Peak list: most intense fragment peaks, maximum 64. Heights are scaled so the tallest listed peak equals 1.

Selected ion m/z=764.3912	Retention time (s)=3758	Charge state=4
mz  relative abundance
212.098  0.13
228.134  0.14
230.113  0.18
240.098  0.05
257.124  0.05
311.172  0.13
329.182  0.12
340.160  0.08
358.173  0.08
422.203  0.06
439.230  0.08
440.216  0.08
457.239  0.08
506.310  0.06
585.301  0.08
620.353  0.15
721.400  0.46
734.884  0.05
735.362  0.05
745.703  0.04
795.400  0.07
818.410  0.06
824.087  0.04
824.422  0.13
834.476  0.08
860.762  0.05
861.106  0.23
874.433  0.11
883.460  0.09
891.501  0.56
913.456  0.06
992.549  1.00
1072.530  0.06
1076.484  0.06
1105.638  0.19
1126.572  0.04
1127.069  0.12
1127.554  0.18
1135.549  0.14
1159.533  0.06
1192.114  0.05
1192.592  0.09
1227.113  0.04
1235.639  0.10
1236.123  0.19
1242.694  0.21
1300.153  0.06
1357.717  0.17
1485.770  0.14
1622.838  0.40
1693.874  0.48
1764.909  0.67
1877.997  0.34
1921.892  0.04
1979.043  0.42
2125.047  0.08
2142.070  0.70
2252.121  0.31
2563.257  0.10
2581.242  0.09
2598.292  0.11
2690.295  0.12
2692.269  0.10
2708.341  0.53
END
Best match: VGATQQSLQM(+31.99)TLAAHQDHLTGITNAFIR, probability 0.75; or other, probability 0.25
Precursor neutral mass: 3053.536 Da
Peak labels:
992.549: y9
2142.070: y19
1764.909: y16
891.501: y8
2708.341: y24-H2O
1693.874: y15
721.400: y6
1979.043: y18
1622.838: y14
1877.997: y17
2252.121: y20-H2O
1242.694: y11
1105.638: y10
230.113: internal-TQ
1357.717: y12
620.353: y5
228.134: b3
1485.770: y13
311.172: b4-H2O
1127.069: y20-NH3++
329.182: b4
2598.292: y23
874.433: y16-NH3++
1235.639: y22++
2125.047: y19-NH3
358.173: internal-TQQ
834.476: y7
457.239: b5
439.230: b5-H2O
440.216: b5-NH3
585.301: b6
340.160: internal-TQQ-H2O
506.310: y4
1159.533: b11-H2O
1192.114: y21++
257.124: internal-QQ
734.884: y13-NH3++
824.087: y22+++
1227.113: y22-NH3++
1126.572: y20-H2O++

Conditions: The biological source of the sample is Sordaria macrospora. Conditions of this sample: strain: R19027 (wild type); genotype: wild type; genome: PRJNA391581; material: mycelium; time: 7 days; medium: BMM liquid medium; method: trypsin digestion, pH 8. The digesting enzyme was trypsin.